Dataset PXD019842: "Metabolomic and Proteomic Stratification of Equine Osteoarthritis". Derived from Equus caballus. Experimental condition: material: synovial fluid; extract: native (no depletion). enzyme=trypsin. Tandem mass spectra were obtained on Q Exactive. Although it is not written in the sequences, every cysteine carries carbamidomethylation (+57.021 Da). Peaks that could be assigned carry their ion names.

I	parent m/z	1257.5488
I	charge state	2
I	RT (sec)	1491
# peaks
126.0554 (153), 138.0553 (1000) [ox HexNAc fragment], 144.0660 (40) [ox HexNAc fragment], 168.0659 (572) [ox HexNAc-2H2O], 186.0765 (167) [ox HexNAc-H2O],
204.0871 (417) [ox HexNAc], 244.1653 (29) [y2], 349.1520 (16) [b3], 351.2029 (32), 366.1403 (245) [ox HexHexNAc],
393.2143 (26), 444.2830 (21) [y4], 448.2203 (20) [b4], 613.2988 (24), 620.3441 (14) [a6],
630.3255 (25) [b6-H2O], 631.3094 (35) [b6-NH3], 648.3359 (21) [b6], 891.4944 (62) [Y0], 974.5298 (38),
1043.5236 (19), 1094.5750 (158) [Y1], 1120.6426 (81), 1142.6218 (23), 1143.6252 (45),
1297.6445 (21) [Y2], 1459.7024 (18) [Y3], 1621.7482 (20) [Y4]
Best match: YAN(HexNAc4Hex5)VSLPK
Chance of being right: 0.90
Other contenders: none close
Mods: an N-glycan of composition HexNAc4Hex5 on N3 | Molecular formula: C103H168N14O57 | Calculated monoisotopic mass: 2513.0678 Da | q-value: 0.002 | Species: Equus caballus | Precursor neutral mass: 2513.083 Da